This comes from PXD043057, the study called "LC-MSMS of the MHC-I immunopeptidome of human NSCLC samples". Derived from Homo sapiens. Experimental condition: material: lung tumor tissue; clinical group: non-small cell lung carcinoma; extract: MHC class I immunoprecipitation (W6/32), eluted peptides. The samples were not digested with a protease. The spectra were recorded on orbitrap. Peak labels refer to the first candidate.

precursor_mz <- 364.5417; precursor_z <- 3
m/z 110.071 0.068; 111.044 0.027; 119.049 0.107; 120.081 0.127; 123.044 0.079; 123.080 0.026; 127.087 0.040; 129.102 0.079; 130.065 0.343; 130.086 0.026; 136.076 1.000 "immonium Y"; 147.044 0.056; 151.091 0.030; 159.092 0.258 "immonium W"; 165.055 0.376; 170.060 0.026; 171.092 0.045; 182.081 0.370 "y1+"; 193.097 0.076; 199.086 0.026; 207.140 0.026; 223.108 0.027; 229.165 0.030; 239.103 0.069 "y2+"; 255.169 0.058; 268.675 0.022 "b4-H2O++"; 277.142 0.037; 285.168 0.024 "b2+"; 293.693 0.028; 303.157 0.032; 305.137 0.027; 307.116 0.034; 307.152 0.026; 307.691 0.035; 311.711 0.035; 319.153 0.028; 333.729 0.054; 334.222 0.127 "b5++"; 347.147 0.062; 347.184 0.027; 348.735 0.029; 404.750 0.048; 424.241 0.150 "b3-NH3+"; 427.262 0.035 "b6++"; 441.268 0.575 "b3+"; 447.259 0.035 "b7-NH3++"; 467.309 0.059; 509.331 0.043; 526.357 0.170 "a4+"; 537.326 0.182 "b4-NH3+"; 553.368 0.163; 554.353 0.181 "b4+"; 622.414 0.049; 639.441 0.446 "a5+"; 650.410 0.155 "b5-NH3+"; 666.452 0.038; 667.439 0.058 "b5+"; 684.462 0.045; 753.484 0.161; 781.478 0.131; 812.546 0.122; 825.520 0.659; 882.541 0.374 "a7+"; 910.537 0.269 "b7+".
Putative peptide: RQRIIWGY
Match confidence: 99%
Mods: none
Monoisotopic mass: 1090.6036 Da
Error: -0.3 ppm
Backbone bonds with an ion: 6 of 7
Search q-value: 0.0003
Protein: UDP-glucose:glycoprotein glucosyltransferase 2 (UGGT2, Q9NYU1)
Taxon: Homo sapiens
Precursor neutral mass: 1090.603 Da
Order not fixed by the main ion series: R1-Q2